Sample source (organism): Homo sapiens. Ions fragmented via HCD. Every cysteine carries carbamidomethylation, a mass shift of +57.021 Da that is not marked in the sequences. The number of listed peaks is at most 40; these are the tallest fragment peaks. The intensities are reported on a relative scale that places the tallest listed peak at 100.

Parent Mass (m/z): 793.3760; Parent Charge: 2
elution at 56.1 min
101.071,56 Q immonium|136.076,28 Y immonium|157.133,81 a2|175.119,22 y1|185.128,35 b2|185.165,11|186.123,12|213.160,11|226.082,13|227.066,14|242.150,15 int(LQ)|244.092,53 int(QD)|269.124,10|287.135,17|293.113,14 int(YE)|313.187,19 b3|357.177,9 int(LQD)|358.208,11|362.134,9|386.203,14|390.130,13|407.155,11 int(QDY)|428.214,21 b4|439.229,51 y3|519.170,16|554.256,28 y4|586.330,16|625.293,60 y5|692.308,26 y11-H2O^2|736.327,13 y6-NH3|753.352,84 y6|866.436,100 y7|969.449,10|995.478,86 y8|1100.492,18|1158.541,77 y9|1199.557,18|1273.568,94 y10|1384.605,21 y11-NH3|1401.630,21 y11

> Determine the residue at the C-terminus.
Arginine, i.e. R.

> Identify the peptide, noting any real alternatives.
ALQDYELQADTYR (99%)

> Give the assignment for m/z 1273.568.
It is y10 at m/z 1273.568: the last 10 residues (DYELQADTYR), charge 1+.